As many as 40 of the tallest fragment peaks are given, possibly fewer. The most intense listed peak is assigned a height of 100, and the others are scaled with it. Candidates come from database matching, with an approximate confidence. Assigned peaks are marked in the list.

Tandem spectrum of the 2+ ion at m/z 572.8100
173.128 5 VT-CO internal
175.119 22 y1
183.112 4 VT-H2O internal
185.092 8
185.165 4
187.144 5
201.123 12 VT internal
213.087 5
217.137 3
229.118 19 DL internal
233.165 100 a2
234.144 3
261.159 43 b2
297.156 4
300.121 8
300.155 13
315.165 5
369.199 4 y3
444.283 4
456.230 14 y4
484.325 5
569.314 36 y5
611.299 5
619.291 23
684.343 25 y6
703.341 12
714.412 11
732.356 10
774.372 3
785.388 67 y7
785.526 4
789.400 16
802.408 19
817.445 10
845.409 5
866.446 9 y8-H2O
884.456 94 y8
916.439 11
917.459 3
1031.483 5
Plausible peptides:
1. FIVTDLSGHR	99%
Mods: none; Formula: C51H81N15O15; Calculated monoisotopic mass: 1143.6037 Da; Error: +1.6 ppm; Matched intensity: 69%; Precursor neutral mass: 1143.605 Da; Stretches of unproven order: F1-I2, G8-H9

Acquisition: These are HCD spectra. The sample consists of synthetic peptides.